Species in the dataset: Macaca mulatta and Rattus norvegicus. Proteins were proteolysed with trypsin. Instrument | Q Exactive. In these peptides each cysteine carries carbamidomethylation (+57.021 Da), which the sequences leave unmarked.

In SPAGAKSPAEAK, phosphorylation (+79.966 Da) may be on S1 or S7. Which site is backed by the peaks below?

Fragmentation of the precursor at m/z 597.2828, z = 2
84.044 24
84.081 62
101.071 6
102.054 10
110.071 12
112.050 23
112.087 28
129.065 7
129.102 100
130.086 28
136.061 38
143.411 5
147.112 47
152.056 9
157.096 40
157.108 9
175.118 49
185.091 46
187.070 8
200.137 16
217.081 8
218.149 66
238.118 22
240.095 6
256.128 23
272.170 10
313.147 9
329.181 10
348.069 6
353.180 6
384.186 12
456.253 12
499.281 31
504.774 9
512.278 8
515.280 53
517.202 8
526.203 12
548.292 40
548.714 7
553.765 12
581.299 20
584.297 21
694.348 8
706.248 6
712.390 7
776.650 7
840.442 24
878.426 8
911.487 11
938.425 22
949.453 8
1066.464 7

The site is S7, that is, SPAGAKS[Phospho]PAEAK. The signal assigned to b2 at 185.091, b3 at 256.128 and y9 at 938.425 is compatible with S7 and not with S1.

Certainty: high, 99%
Assignments: {"147.112": "y1", "218.149": "y2", "515.280": "y5", "938.425": "y9", "553.765": "y11++", "185.091": "b2", "256.128": "b3", "313.147": "b4", "384.186": "b5", "512.278": "b6", "129.102": "y1-H2O", "130.086": "y1-NH3", "200.137": "y2-H2O", "329.181": "y3-H2O", "584.297": "y6-H3PO4", "712.390": "y7-H3PO4", "840.442": "y9-H3PO4", "911.487": "y10-H3PO4", "456.253": "y10-H3PO4++", "504.774": "y11-H3PO4++", "238.118": "b3-H2O", "581.299": "b7-H3PO4", "878.426": "b10-H3PO4", "157.096": "a2", "548.292": "prec-H3PO4++", "101.071": "internal AG-CO", "129.065": "internal AG", "84.044": "Imm-E-H2O", "84.081": "Imm-K-NH3", "102.054": "Imm-E"}